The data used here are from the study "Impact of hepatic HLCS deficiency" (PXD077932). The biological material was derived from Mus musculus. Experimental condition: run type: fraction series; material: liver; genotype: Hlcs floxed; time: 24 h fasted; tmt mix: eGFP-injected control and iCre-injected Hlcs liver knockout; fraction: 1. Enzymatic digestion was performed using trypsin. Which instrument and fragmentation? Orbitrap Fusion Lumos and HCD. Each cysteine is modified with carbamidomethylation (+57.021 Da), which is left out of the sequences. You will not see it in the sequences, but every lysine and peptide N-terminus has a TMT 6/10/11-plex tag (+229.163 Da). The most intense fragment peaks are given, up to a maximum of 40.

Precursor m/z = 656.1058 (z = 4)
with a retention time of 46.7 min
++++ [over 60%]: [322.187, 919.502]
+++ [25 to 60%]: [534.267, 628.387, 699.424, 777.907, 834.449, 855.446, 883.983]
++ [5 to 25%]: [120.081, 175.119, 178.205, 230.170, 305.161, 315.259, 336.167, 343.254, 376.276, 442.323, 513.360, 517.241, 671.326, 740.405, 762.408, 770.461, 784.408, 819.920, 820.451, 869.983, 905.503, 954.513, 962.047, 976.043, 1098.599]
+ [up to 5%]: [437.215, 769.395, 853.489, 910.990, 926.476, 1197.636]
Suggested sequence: IVADAANVDGRENLVAIHPDFR
Estimated probability: 99%
Mods: only the fixed ones | Formula: C112[13C]4H186N33[15N]O35 | Mass error: +0.6 ppm | Intensity explained: 90% | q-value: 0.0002 | Source protein: von Willebrand factor A domain-containing protein 8 (Vwa8, Q8CC88) | Protein's organism: Mus musculus | Observed mass: 2620.394 Da | Residues the ladder does not order: N7-V8, G10-N13
Annotation: y2 = 322.187, b16++ = 919.502, y4 = 534.267, b13++ = 777.907, b4 = 628.387, b14++ = 834.449, b15++ = 883.983, b5 = 699.424, y7 = 855.446, y5 = 671.326, b9 = 1098.599, whole tag = 230.170, b6 = 770.461, b1 = 343.254, y6 = 784.408, b2 = 442.323, b17++ = 976.043, y5++ = 336.167, y1 = 175.119, b3 = 513.360, Imm-F = 120.081, a1 = 315.259, y4-NH3 = 517.241, y8 = 954.513, y13++ = 762.408, y2-NH3 = 305.161, y14++ = 819.920, y3 = 437.215, b13-NH3++ = 769.395, b16-NH3++ = 910.990, y16++ = 926.476